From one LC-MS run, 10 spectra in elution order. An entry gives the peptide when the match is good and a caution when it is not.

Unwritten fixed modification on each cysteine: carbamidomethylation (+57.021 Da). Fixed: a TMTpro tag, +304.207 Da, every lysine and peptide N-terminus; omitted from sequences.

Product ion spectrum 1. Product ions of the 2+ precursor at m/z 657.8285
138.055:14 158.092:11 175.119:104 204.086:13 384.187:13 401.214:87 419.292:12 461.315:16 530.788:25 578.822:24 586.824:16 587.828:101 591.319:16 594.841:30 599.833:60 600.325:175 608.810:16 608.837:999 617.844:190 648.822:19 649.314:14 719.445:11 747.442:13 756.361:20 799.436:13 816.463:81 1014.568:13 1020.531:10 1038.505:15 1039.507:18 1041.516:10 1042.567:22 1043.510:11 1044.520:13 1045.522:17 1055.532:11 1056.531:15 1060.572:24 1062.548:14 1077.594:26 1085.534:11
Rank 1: RGTQS[Phospho]PER [98%]
Fragment matches: 175.12 is y1; 401.21 is y3; 461.32 is b1; 747.44 is b4; 158.09 is y1-NH3; 384.19 is y3-NH3; 756.36 is y7-H3PO4; 816.46 is b5-H3PO4; 1042.57 is b7-H3PO4; 719.45 is a4; 608.84 is parent-H3PO4++; 648.82 is parent-H2O++; 649.31 is parent-NH3++

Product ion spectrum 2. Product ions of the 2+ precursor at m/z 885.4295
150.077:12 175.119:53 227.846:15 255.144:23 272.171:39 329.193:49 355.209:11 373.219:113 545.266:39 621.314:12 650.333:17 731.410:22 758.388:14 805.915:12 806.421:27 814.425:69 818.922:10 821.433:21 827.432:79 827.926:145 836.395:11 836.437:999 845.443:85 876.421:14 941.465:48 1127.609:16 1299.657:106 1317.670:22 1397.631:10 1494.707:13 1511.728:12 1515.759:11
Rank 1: GS[Phospho]GSRPGIEGDTPR [80%]; alternatively GSGS[Phospho]RPGIEGDTPR [10%]
Too few site-determining ions to place the modification firmly.
Fragment matches for the first candidate: 175.12 is y1; 272.17 is y2; 373.22 is y3; 545.27 is y5; 941.47 is y9; 621.31 is y12++; 1397.63 is b11; 255.14 is y2-NH3; 355.21 is y3-H2O; 731.41 is b5-H3PO4; 1127.61 is b9-H3PO4; 1299.66 is b11-H3PO4; 650.33 is b11-H3PO4++; 836.44 is parent-H3PO4++; 876.42 is parent-H2O++

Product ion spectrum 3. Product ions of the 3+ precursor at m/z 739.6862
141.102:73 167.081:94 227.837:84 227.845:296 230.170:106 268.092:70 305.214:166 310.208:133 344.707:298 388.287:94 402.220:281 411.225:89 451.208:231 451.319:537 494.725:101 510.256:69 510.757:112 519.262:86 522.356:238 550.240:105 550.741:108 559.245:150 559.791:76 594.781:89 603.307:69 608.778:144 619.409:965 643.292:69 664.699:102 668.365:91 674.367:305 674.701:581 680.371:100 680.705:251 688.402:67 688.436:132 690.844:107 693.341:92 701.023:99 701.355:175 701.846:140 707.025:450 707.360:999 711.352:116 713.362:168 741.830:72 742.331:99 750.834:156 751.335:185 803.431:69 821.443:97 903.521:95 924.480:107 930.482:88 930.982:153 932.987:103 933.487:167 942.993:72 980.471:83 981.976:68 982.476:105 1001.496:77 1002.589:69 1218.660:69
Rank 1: GRST[Phospho]DSEVSQS[Phospho]PAK [55%]; alternatively GRS[Phospho]TDSEVSQS[Phospho]PAK [45%]
Too few site-determining ions to place the modification firmly.
Fragment matches for the first candidate: 451.32 is y1; 522.36 is y2; 619.41 is y3; 310.21 is y3++; 1001.50 is y6; 451.21 is b5++; 494.73 is b6++; 559.25 is b7++; 608.78 is b8++; 688.44 is y4-H3PO4; 903.52 is y6-H3PO4; 1002.59 is y7-H3PO4; 1218.66 is y9-H3PO4; 688.40 is b4-H3PO4; 344.71 is b4-H3PO4++; 803.43 is b5-H3PO4; 402.22 is b5-H3PO4++; 510.26 is b7-H3PO4++; 550.24 is b7-H2O++; 559.79 is b8-H3PO4++; 603.31 is b9-H3PO4++; 643.29 is b9-H2O++; 750.83 is b11-H3PO4++; 707.03 is parent-H3PO4+++; 305.21 is tag ion; 550.74 is b7-H2O++ 13C; 707.36 is parent-H3PO4+++ 13C; 751.34 is b11-H3PO4++ 13C

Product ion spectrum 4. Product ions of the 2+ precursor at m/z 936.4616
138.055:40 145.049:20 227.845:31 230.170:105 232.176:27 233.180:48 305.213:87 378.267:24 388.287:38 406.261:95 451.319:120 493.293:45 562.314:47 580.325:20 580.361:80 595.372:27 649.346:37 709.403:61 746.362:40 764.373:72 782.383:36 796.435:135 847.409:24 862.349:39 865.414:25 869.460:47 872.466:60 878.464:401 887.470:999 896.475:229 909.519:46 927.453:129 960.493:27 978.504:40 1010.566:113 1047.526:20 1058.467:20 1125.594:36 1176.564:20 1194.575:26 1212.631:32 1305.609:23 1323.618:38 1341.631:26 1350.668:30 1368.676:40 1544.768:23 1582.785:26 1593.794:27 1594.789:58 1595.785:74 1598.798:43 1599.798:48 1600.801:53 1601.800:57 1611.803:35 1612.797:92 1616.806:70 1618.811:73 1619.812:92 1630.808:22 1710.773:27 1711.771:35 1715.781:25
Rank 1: TSSS[Phospho]DTLSEEK [60%]; alternatively TSS[Phospho]SDTLSEEK [40%]
Too few site-determining ions to place the modification firmly.
Fragment matches for the first candidate: 451.32 is y1; 580.36 is y2; 709.40 is y3; 796.44 is y4; 909.52 is y5; 1010.57 is y6; 1125.59 is y7; 406.26 is b1; 493.29 is b2; 580.33 is b3; 862.35 is b5; 1368.68 is y10-H3PO4; 562.31 is b3-H2O; 649.35 is b4-H3PO4; 764.37 is b5-H3PO4; 865.41 is b6-H3PO4; 978.50 is b7-H3PO4; 1058.47 is b7-H2O; 1194.58 is b9-H3PO4; 1323.62 is b10-H3PO4; 378.27 is a1; 887.47 is parent-H3PO4++; 927.45 is parent-H2O++; 305.21 is tag ion

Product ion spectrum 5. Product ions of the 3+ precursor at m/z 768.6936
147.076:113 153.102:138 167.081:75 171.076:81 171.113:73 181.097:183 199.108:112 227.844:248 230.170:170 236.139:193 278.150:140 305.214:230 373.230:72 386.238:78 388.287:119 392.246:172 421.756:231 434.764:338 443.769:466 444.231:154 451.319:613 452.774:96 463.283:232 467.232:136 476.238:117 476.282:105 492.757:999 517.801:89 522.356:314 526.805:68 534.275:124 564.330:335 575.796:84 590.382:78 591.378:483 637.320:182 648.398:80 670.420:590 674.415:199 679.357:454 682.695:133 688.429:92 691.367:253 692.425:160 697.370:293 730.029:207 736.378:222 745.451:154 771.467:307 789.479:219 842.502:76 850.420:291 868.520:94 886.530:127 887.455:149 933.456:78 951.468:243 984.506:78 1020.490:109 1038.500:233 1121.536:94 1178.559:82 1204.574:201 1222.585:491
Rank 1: SATDGNTSTT[Phospho]PPTS[Phospho]AK [80%]; alternatively SATDGNTST[Phospho]TPPTS[Phospho]AK [15%]
Too few site-determining ions to place the modification firmly.
Fragment matches for the first candidate: 451.32 is y1; 522.36 is y2; 887.46 is y5; 444.23 is y5++; 984.51 is y6; 492.76 is y6++; 392.25 is b1; 463.28 is b2; 564.33 is b3; 679.36 is b4; 736.38 is b5; 850.42 is b6; 951.47 is b7; 1038.50 is b8; 591.38 is y3-H3PO4; 692.43 is y4-H3PO4; 789.48 is y5-H3PO4; 886.53 is y6-H3PO4; 443.77 is y6-H3PO4++; 534.28 is y7-H3PO4++; 933.46 is b7-H2O; 1020.49 is b8-H2O; 1121.54 is b9-H2O; 1222.59 is b10-H3PO4; 171.11 is PT-CO internal; 181.10 is PT-H2O internal; 199.11 is PT internal; 305.21 is tag ion

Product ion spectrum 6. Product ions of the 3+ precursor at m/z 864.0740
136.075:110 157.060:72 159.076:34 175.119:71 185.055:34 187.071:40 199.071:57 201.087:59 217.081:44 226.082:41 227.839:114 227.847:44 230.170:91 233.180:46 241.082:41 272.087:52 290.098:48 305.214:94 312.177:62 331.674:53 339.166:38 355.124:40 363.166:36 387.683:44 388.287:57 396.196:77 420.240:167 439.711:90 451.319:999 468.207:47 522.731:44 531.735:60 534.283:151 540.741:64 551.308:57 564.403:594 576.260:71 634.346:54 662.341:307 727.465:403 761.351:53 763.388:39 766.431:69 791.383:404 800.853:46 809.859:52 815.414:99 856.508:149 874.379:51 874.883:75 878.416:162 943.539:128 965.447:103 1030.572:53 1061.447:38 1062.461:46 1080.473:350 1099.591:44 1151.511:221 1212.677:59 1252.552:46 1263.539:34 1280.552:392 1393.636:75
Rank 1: DNQESSDAELS[Phospho]SSEYIK [90%]; alternatively DNQESSDAELSS[Phospho]SEYIK [5%]
Too few site-determining ions to place the modification firmly.
Fragment matches for the first candidate: 451.32 is y1; 564.40 is y2; 727.47 is y3; 856.51 is y4; 943.54 is y5; 1030.57 is y6; 420.24 is b1; 534.28 is b2; 662.34 is b3; 791.38 is b4; 878.42 is b5; 965.45 is b6; 1080.47 is b7; 1151.51 is b8; 1280.55 is b9; 1393.64 is b10; 1099.59 is y7-H3PO4; 1212.68 is y8-H3PO4; 1062.46 is b7-H2O; 634.35 is a3; 763.39 is a4; 1252.55 is a9; 159.08 is DA-CO internal; 187.07 is DA internal; 199.07 is ES-H2O internal; 201.09 is AE internal; 217.08 is ES internal; 272.09 is SSD-H2O internal; 290.10 is SSD internal; 136.08 is immonium Y; 305.21 is tag ion

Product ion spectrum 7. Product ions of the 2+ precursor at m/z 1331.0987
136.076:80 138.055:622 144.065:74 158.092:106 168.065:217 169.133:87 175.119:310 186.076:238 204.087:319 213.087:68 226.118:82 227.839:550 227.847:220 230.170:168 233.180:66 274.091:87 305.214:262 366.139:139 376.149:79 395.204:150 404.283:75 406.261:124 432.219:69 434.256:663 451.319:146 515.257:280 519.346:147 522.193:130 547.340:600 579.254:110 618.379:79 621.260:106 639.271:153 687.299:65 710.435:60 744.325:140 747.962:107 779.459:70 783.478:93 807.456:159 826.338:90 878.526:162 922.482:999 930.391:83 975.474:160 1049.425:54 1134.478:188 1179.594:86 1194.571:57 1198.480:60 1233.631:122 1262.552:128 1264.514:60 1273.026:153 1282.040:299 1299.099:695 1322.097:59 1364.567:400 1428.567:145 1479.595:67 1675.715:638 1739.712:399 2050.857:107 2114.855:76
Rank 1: ELPYDPVDTEGFGEGGDM[Oxidation]QER [90%]
Fragment matches: 175.12 is y1; 432.22 is y3; 579.25 is y4; 1198.48 is y11; 1428.57 is y13; 1739.71 is y16; 2114.86 is y19; 434.26 is b1; 547.34 is b2; 807.46 is b4; 922.48 is b5; 1233.63 is b8; 158.09 is y1-NH3; 515.26 is y4-CH4SO; 744.33 is y7-CH4SO; 930.39 is y9-CH4SO; 1134.48 is y11-CH4SO; 1364.57 is y13-CH4SO; 1479.60 is y14-CH4SO; 1675.72 is y16-CH4SO; 2050.86 is y19-CH4SO; 1049.43 is y19-NH3++; 406.26 is a1; 519.35 is a2; 779.46 is a4; 1299.10 is parent-CH4SO++; 1322.10 is parent-H2O++; 376.15 is PYD internal; 687.30 is PYDPVD internal; 136.08 is immonium Y; 305.21 is tag ion

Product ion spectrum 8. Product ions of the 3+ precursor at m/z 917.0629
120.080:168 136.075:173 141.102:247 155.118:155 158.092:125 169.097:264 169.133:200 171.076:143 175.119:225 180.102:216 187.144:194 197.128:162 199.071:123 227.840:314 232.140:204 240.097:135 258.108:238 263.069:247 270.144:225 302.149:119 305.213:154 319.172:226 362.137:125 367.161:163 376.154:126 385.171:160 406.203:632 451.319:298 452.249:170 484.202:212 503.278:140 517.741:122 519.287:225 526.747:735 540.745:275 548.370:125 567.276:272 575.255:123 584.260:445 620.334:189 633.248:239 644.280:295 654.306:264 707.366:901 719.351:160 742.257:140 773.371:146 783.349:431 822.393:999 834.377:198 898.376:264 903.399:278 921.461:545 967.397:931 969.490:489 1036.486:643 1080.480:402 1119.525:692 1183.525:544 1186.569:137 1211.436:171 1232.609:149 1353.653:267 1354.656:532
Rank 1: M[Oxidation]DSEDS[Phospho]ISSTIM[Oxidation]DVDSTISSGR [99%]
Fragment matches: 175.12 is y1; 232.14 is y2; 319.17 is y3; 406.20 is y4; 519.29 is y5; 620.33 is y6; 707.37 is y7; 822.39 is y8; 921.46 is y9; 1036.49 is y10; 1183.53 is y11; 452.25 is b1; 567.28 is b2; 654.31 is b3; 783.35 is b4; 898.38 is b5; 158.09 is y1-NH3; 302.15 is y3-NH3; 1119.53 is y11-CH4SO; 1232.61 is y12-CH4SO; 503.28 is b2-CH4SO; 719.35 is b4-CH4SO; 834.38 is b5-CH4SO; 967.40 is b6-H3PO4; 1080.48 is b7-H3PO4; 263.07 is M[Oxidation]D internal; 362.14 is M[Oxidation]DV internal; 376.15 is IM[Oxidation]D internal; 305.21 is tag ion

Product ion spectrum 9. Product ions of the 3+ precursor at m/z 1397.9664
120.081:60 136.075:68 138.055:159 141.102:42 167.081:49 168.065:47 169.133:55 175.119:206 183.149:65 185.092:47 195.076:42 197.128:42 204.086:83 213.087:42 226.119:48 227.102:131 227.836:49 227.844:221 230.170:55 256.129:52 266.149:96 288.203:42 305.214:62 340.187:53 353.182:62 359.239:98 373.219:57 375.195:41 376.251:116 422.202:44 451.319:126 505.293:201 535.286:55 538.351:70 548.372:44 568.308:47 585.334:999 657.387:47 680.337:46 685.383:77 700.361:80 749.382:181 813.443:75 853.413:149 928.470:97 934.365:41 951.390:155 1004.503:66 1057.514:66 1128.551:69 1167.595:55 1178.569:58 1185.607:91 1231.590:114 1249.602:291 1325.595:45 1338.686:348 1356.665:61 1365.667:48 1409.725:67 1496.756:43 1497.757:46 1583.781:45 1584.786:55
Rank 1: AEPM[Oxidation]PSASSAPPASSLYS[Phospho]S[Phospho]PVNSSAPLAEDIDPELAR [20%]; alternatively AEPM[Oxidation]PSASSAPPAS[Phospho]SLYSS[Phospho]PVNSSAPLAEDIDPELAR [20%]; alternatively AEPM[Oxidation]PSASSAPPASS[Phospho]LYSS[Phospho]PVNSSAPLAEDIDPELAR [20%]; alternatively AEPM[Oxidation]PSASSAPPAS[Phospho]SLYS[Phospho]SPVNSSAPLAEDIDPELAR [5%]
Too few site-determining ions to place the modification firmly.
Fragment matches for the first candidate: 175.12 is y1; 359.24 is y3; 585.33 is y5; 700.36 is y6; 813.44 is y7; 928.47 is y8; 1057.51 is y9; 1128.55 is y10; 1338.69 is y12; 1409.73 is y13; 1496.76 is y14; 1583.78 is y15; 376.25 is b1; 505.29 is b2; 749.38 is b4; 1004.50 is b7; 1178.57 is b9; 1249.60 is b10; 568.31 is y5-NH3; 685.38 is b4-CH4SO; 1185.61 is b10-CH4SO; 1231.59 is b10-H2O; 167.08 is PS-H2O internal; 169.13 is PV-CO internal; 185.09 is PS internal; 197.13 is PV internal; 213.09 is DP internal; 227.10 is EP internal; 256.13 is PSA internal; 266.15 is APP internal; 340.19 is PEL internal; 353.18 is SAPP internal; 136.08 is immonium Y; 305.21 is tag ion; 1497.76 is y14 13C; 1584.79 is y15 13C

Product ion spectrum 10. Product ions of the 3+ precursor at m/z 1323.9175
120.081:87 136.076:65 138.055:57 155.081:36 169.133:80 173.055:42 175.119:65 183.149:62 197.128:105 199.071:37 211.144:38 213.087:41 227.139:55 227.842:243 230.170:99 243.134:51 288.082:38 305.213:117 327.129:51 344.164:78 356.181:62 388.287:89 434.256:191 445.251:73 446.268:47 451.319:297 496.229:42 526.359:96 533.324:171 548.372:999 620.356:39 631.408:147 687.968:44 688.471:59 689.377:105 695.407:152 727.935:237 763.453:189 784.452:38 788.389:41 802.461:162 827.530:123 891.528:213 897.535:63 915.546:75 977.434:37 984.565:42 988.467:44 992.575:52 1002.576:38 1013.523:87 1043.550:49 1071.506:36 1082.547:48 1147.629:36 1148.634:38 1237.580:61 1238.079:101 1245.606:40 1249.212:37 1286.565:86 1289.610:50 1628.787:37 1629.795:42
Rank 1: EVSS[Phospho]LLSYT[Phospho]QDLTGDGDGEDGDGSDTPVM[Oxidation]PK [20%]; alternatively EVSS[Phospho]LLSYTQDLT[Phospho]GDGDGEDGDGSDTPVM[Oxidation]PK [20%]; alternatively EVSS[Phospho]LLS[Phospho]YTQDLTGDGDGEDGDGSDTPVM[Oxidation]PK [20%]; alternatively EVSS[Phospho]LLSY[Phospho]TQDLTGDGDGEDGDGSDTPVM[Oxidation]PK [15%]
Too few site-determining ions to place the modification firmly.
Fragment matches for the first candidate: 451.32 is y1; 548.37 is y2; 695.41 is y3; 891.53 is y5; 446.27 is y5++; 992.58 is y6; 434.26 is b1; 533.32 is b2; 620.36 is b3; 1013.52 is b6; 631.41 is y3-CH4SO; 827.53 is y5-CH4SO; 689.38 is b4-H3PO4; 802.46 is b5-H3PO4; 915.55 is b6-H3PO4; 1002.58 is b7-H3PO4; 1082.55 is b7-H2O; 1245.61 is b8-H2O; 169.13 is PV-CO internal; 173.06 is GD internal; 197.13 is PV internal; 288.08 is DGD internal; 344.16 is PVM[Oxidation] internal; 136.08 is immonium Y; 305.21 is tag ion

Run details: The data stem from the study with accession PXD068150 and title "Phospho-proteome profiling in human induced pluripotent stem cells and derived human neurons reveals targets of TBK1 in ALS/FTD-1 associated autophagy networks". The sample was prepared from Homo sapiens. The study identifies TBK1 phosphorylation targets linked to ALS/FTD by comparing isogenic induced pluripotent stem cell lines with different TBK1 genotypes, both as proliferating stem cells and as induced excitatory neurons. Samples were multiplexed with TMTpro 18-plex labels and analysed by phosphoproteomics normalised to protein abundance. The proteins were cleaved with trypsin. Fragmentation method: HCD.